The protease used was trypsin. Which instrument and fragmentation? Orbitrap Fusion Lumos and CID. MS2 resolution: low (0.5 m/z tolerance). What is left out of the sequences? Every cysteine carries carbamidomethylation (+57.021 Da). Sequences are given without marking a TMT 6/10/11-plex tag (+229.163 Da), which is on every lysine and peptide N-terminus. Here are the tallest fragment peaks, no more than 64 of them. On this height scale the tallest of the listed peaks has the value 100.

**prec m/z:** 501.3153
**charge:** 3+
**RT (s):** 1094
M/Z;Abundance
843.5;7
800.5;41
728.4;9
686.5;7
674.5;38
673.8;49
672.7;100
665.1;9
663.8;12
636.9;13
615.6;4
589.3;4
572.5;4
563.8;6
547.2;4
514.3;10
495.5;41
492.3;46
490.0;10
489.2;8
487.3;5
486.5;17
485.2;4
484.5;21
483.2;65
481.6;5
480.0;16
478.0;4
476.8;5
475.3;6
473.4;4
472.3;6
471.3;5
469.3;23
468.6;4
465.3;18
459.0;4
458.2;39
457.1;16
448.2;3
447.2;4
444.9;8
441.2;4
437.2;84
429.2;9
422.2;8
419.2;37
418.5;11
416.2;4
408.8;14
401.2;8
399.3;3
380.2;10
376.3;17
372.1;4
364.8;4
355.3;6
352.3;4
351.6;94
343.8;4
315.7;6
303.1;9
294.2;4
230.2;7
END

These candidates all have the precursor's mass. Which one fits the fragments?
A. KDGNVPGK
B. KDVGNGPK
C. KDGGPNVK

C; KDGGPNVK.

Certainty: very strong
Peak annotations:
  343.8 y4++
  351.6 b2++
  376.3 y1+
  380.2 b3++
  408.8 b4++
  458.2 y7++
  475.3 y2+
  495.5 prec-H2O+++
  514.3 b6++
  589.3 y3+
  674.5 a2+
  686.5 y4+
  800.5 y6+